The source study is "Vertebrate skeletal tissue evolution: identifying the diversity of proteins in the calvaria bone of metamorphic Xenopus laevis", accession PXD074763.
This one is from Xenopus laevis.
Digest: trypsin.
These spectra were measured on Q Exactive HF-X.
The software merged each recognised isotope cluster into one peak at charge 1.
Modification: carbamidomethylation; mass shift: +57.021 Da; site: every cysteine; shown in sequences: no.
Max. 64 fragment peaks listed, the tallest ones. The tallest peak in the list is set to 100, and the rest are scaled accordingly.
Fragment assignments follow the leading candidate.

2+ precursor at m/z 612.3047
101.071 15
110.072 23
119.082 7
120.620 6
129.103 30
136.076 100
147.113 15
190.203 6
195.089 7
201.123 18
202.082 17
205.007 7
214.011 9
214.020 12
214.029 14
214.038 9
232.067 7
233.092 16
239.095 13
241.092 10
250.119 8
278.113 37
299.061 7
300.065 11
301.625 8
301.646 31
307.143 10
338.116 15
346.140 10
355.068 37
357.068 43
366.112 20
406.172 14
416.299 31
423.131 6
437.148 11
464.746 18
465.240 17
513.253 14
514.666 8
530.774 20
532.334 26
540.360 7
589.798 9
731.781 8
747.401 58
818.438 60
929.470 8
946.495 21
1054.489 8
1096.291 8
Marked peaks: y(1) +K (147.113); y(3) +LR (416.299); y(6) +SED (747.401); y(7) +A (818.438); y(8) +Q (946.495); y(9)^2 +N (530.774); b(2) +YN (278.113); b(3) +Q (406.172); y(1)-H2O (129.103); y(8)-NH3 (929.470); y(8)-H2O^2 (464.746); y(8)-NH3^2 (465.240); a(2) (250.119); immonium Q (101.071); immonium Y (136.076)
Sequence: YNQASEDLRK
Posterior probability: 0.99
Other candidates: none found
Chemical formula: C51H82N16O19; Theoretical neutral mass: 1222.5942 Da; Precursor error: +0.5 ppm; Share of listed intensity explained: 49%; Stretches of unproven order: S5-D7, L8-R9